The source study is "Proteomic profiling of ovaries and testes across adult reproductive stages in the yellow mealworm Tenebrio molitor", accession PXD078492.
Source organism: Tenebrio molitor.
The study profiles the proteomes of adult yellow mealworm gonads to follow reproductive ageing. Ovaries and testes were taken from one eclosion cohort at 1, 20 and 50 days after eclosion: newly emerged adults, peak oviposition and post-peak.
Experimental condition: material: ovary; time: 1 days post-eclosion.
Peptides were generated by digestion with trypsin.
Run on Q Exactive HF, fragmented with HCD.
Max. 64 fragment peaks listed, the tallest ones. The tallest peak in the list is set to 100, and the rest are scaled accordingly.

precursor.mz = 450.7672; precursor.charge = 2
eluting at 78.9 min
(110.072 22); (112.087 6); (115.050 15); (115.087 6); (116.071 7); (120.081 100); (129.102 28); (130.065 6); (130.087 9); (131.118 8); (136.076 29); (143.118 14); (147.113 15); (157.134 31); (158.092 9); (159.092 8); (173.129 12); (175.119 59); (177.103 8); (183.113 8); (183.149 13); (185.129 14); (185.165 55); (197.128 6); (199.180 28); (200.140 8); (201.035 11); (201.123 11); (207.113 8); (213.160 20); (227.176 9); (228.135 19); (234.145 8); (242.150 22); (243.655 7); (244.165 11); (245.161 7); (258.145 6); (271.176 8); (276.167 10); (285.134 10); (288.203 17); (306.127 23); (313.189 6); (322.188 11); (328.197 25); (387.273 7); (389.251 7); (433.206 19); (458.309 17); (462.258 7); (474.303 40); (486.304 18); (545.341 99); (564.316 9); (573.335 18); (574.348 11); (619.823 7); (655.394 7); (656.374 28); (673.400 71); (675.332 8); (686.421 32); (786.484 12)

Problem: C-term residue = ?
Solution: That is arginine (R).

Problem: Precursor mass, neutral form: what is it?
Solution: Applying (m/z − 1.00728) × 2 yields 899.520 Da.

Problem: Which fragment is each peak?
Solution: 175.119 y1 | 288.203 y2 | 387.273 y3 | 474.303 y4 | 545.341 y5 | 673.400 y6 | 786.484 y7 | 115.050 b1 | 228.135 b2 | 158.092 y1-NH3 | 271.176 y2-NH3 | 655.394 y6-H2O | 656.374 y6-NH3 | 200.140 a2 | 328.197 a3 | 258.145 int(ASV) | 313.189 int(LQA) | 112.087 immonium R-NH3

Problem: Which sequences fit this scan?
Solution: [+43.0058]-ALQASVLR
Confidence: 90%